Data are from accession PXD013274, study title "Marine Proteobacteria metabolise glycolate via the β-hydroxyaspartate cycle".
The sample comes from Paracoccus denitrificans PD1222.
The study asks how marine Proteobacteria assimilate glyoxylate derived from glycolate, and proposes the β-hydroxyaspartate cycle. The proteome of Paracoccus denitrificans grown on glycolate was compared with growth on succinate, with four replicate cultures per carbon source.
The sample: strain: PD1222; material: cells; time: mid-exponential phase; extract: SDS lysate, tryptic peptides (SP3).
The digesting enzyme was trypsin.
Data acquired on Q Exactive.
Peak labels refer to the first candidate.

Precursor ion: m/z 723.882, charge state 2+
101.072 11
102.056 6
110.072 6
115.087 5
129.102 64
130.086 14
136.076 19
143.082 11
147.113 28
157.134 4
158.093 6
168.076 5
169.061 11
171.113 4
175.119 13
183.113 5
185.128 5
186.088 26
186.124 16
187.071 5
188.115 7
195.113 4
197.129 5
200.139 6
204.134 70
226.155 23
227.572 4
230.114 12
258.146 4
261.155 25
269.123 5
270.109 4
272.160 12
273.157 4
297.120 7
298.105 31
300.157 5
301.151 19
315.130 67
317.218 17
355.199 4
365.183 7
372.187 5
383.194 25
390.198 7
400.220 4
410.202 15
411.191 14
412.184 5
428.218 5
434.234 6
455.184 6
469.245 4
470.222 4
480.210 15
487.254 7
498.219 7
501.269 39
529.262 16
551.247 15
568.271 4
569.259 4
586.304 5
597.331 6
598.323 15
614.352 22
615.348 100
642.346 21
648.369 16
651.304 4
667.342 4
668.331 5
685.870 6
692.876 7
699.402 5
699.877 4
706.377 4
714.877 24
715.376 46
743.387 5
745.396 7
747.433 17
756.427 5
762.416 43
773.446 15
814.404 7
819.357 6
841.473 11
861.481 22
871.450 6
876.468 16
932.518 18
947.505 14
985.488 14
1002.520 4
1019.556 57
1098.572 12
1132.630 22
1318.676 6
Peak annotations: 147.11 -> y1, 261.16 -> y2, 390.20 -> y3, 615.35 -> y5, 762.42 -> y6, 861.48 -> y7, 932.52 -> y8, 1019.56 -> y9, 1132.63 -> y10, 186.09 -> b2, 315.13 -> b3, 428.22 -> b4, 129.10 -> y1-H2O, 130.09 -> y1-NH3, 372.19 -> y3-H2O, 501.27 -> y4-NH3, 597.33 -> y5-H2O, 598.32 -> y5-NH3, 745.40 -> y6-NH3, 1002.52 -> y9-NH3, 168.08 -> b2-H2O, 169.06 -> b2-NH3, 297.12 -> b3-H2O, 298.11 -> b3-NH3, 410.20 -> b4-H2O, 411.19 -> b4-NH3, 498.22 -> b5-NH3, 568.27 -> b6-H2O, 569.26 -> b6-NH3, 667.34 -> b7-H2O, 668.33 -> b7-NH3, 814.40 -> b8-H2O, 101.07 -> a1, 158.09 -> a2, 400.22 -> a4, 714.88 -> p-H2O^2, 715.38 -> p-NH3^2, 171.11 -> int AV, 187.07 -> int GE, 226.16 -> int PK, 258.15 -> int KE, 272.16 -> int ISA, 300.16 -> int GEI, 355.20 -> int PKE, 102.06 -> E immonium
Candidates, best first:
* QGEISAVFPKENK (0.99)
From protein: Large ribosomal subunit protein uL24 (rplX, A1B038); Protein positions: 22-34; Taxon: Paracoccus denitrificans; Observed mass: 1445.749 Da